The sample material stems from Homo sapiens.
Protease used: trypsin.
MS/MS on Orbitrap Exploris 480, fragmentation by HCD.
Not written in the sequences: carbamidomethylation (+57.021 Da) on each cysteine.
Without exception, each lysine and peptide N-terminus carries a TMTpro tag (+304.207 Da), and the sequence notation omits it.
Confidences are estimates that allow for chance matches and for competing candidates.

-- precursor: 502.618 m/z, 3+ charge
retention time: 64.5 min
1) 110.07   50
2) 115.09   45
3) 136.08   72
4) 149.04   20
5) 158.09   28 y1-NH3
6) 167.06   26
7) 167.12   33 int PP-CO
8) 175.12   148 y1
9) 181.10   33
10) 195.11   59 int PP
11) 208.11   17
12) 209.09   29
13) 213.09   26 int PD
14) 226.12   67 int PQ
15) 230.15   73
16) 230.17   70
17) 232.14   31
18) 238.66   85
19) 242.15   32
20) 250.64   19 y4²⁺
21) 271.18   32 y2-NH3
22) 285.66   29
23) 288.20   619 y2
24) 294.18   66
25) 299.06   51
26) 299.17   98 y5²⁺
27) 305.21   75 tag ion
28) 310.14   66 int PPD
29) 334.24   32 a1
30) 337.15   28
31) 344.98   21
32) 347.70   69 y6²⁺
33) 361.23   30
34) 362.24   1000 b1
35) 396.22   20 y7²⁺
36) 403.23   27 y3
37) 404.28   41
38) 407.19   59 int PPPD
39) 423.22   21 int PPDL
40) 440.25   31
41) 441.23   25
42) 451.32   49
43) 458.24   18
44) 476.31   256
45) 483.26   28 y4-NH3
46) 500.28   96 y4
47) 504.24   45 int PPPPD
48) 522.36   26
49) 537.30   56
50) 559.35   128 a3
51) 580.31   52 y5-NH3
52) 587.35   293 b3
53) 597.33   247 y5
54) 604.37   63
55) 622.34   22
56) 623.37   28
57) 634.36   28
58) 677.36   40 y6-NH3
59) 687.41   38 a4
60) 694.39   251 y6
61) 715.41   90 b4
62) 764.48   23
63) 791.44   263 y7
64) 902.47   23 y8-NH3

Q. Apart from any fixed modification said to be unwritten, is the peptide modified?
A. The answer is no.

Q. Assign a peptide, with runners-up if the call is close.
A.
1. GPQQPPPPDLR, confident, 99%

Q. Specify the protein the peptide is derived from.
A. Growth/differentiation factor 6 (GDF6, Q6KF10), residues 251 to 261.

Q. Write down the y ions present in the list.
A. y1, y2, y3, y4, y5, y6 and y7.

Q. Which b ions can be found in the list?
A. b1, b3 and b4.